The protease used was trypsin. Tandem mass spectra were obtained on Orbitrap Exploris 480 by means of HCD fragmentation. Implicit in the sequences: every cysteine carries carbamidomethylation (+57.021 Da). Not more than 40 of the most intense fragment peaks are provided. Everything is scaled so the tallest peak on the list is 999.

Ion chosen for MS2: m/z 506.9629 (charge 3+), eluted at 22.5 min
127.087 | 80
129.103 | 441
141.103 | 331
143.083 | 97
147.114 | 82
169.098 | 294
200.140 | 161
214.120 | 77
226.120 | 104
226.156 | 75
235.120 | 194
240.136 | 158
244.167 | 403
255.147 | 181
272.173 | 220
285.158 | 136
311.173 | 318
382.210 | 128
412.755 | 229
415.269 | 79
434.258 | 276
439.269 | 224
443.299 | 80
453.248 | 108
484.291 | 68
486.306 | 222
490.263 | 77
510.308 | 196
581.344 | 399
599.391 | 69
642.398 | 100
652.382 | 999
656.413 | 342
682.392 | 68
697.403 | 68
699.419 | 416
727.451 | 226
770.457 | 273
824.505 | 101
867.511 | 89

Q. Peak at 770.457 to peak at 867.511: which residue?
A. The interval measures 97.054 and matches proline (P), residue mass 97.053.

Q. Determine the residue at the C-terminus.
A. Lysine (K).

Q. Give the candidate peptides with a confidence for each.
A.
  AAAKPAAAPAGGVAK(+43.01)PK, 90%

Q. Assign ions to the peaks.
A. 129.10 y1-H2O, 141.10 internal-PA-CO, 143.08 b2, 147.11 y1, 169.10 internal-PA, 200.14 internal-AK, 214.12 b3, 226.12 internal-PAG, 226.16 y2-H2O, 240.14 internal-PAA, 244.17 y2, 285.16 internal-AGGV, 311.17 internal-PAAA, 382.21 internal-PAGGV, 415.27 y3, 434.26 y9 2+, 439.27 b5, 453.25 internal-PAGGVA, 486.31 y4, 510.31 b6, 581.34 b7, 642.40 y6, 652.38 b8, 682.39 y7-NH3, 699.42 y7, 770.46 y8, 867.51 y9

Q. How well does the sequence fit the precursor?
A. Calculated m/z 506.9632 implies an error of -0.6 ppm.

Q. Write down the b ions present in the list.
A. b2, b3, b5, b6, b7 and b8.

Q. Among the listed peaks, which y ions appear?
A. y1, y2, y3, y4, y6, y7, y8 and y9.

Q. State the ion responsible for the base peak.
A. What appears at m/z 652.382 is b8, namely the first 8 residues (AAAKPAAA), charge 1+.